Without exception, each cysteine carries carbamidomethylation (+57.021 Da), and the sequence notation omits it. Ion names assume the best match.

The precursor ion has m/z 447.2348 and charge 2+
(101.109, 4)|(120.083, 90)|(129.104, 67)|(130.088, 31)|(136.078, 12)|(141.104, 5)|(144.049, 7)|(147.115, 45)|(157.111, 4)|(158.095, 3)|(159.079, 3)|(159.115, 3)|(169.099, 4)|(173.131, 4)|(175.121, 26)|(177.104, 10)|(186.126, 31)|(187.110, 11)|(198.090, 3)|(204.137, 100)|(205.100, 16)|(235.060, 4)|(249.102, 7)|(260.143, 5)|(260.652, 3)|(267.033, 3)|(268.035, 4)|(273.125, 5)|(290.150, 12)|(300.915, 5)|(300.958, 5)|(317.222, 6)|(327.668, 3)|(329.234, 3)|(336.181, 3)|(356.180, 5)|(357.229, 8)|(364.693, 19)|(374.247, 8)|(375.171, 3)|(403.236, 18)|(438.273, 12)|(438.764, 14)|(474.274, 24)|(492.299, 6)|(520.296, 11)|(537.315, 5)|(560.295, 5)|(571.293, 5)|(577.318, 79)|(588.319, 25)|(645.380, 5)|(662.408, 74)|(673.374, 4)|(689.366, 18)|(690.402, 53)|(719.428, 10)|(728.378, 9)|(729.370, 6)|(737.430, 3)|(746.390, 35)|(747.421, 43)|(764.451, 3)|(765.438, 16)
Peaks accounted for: 120.083 imm(F), 746.390 y7, 175.121 y1, 588.319 y5, 474.274 y4, 364.693 y7-H2O 2+, 403.236 y3, 689.366 y6, 205.100 b2, 290.150 y2, 177.104 a2, 728.378 y7-H2O, 729.370 y7-NH3, 571.293 y5-NH3, 273.125 y2-NH3, 157.111 y1-H2O, 158.095 y1-NH3, 336.181 y6-H2O 2+
Possible sequences:
#1 FGTNAIDR, probability 99%
Bond coverage: 7 of 7
Precursor neutral mass: 892.455 Da
Residues whose order the peaks leave open: none
Likely co-fragmented peptide: RSIYGLGK (2+), giving 147.115 y1, 204.137 y2, 317.222 y3, 357.229 b3, 374.247 y4, 520.296 b4, 537.315 y5, 577.318 b5, 690.402 b6, 737.430 y7, 747.421 b7

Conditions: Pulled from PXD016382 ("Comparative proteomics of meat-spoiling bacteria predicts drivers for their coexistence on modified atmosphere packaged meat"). Cleavage enzyme: trypsin. Fragment spectra were generated by HCD and measured on Q Exactive HF-X.